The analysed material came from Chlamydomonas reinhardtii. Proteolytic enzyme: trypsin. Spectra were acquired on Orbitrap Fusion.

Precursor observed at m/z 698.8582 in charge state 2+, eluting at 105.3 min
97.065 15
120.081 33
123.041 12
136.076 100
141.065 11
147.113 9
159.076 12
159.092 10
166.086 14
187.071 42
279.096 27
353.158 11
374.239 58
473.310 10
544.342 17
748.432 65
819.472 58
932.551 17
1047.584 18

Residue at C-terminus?
K = lysine.

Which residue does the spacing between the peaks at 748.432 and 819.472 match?
Observed difference: 71.040. Matching residue: alanine (A). Residue mass: 71.037.

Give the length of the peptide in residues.
It contains 14 residues.

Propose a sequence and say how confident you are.
GEYDLAGFAVGAVK - 99%

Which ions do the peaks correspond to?
imm F = 120.08 | imm Y = 136.08 | y1 = 147.11 | a2 = 159.08 | b2 = 187.07 | internal YD = 279.10 | y4 = 374.24 | y5 = 473.31 | y6 = 544.34 | y8 = 748.43 | y9 = 819.47 | y10 = 932.55 | y11 = 1047.58

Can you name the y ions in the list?
y1, y4, y5, y6, y8, y9, y10 and y11.

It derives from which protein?
Phosphoribosylformylglycinamidine cyclo-ligase (CHLRE_07g318750v5, A8I6R4), residues 185 to 198.

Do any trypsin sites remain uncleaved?
None.

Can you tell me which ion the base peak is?
At m/z 136.076 the ion is imm Y, which denotes the immonium ion of tyrosine.